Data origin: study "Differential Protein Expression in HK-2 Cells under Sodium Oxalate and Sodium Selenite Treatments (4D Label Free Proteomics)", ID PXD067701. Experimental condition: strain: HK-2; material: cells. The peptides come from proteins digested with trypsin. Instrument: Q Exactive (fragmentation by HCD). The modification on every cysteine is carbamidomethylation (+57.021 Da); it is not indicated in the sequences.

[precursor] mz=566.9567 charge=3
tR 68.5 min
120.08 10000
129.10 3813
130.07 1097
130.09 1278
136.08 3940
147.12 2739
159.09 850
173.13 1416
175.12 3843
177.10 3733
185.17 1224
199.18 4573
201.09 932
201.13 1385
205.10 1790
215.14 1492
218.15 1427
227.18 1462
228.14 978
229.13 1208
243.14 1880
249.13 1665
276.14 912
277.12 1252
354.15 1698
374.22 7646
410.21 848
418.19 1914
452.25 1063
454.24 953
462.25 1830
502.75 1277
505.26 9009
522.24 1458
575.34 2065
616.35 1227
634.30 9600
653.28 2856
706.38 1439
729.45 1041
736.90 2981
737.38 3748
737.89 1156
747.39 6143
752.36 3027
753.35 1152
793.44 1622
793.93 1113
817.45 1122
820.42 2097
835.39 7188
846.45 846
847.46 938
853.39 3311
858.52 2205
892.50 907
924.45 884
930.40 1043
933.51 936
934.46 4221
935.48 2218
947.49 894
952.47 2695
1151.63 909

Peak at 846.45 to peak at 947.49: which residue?
A difference of 101.04 is observed; it matches threonine (T), residue mass 101.05.

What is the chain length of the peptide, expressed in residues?
Residues: 16.

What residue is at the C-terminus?
R, arginine.

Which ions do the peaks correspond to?
y1 (175.12), y4 (374.22), y5 (505.26), y6 (634.30), y7 (747.39), y8 (846.45), y9 (947.49), b3 (354.15), b5 (522.24), b6 (653.28), b7 (752.36), b8 (853.39), b9 (952.47), y2-NH3 (229.13), b8-H2O (835.39), b8-H2O^2 (418.19), b9-H2O (934.46), int. VT-CO (173.13), int. VT (201.13), int. LE-CO (215.14), int. LE (243.14)

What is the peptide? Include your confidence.
* DTHPAMVTVLEMGAAR: very high

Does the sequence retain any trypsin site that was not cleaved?
Zero.

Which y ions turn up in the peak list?
y1, y4, y5, y6, y7, y8 and y9.

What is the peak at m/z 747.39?
The signal at m/z 747.39 corresponds to y7, namely the last 7 residues (LEMGAAR), charge 1+.

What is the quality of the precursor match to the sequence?
A theoretical m/z of 566.9482 puts the error at +14.9 ppm.